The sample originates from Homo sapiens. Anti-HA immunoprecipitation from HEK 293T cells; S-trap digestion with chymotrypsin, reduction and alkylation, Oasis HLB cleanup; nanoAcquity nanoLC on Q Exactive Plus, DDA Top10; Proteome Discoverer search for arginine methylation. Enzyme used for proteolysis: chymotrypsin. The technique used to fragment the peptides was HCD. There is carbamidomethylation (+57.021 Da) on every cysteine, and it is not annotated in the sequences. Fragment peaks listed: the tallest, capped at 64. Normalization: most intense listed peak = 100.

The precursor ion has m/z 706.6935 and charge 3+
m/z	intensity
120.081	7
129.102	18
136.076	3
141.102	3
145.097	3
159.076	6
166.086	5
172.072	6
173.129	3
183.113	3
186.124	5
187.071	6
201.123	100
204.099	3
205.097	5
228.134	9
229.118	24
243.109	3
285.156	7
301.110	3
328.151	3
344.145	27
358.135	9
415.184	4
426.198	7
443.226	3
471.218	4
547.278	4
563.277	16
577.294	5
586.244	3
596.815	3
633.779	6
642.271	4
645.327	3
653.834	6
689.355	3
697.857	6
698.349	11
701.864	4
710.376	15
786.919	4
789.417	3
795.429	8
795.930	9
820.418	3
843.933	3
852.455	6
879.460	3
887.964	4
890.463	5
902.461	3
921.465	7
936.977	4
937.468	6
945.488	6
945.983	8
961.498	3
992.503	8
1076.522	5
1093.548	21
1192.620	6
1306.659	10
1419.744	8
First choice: DIDANGILNVTATDKSTGKAN
Assignment confidence: 99%
Other possibilities: nothing close
Calculated monoisotopic mass: 2117.0600 Da | Precursor error: -0.6 ppm | Bond coverage: 14 of 20 | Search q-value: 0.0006 | Neutral mass: 2117.059 Da
Assigned peaks: 159.076 -> internal-TG, 172.072 -> internal-NG, 186.124 -> internal-GK, 187.071 -> y2-NH3, 201.123 -> a2, 204.099 -> y2, 228.134 -> internal-LN, 229.118 -> b2, 243.109 -> internal-ANG, 285.156 -> internal-NGI, 344.145 -> b3, 358.135 -> internal-DANG, 415.184 -> b4, 547.278 -> y11(2+), 577.294 -> y6, 586.244 -> b6, 596.815 -> y12(2+), 645.327 -> y13-NH3(2+), 653.834 -> y13(2+), 701.864 -> y14-NH3(2+), 710.376 -> y14(2+), 786.919 -> y16-NH3(2+), 795.429 -> y16(2+), 795.930 -> y16(2+)+i, 820.418 -> y8, 843.933 -> y17-NH3(2+), 852.455 -> y17(2+), 879.460 -> y18-NH3(2+), 887.964 -> y18(2+), 921.465 -> y9, 936.977 -> y19-NH3(2+), 945.488 -> y19(2+), 945.983 -> y19(2+)+i, 992.503 -> y10, 1076.522 -> y11-NH3, 1093.548 -> y11, 1192.620 -> y12, 1306.659 -> y13, 1419.744 -> y14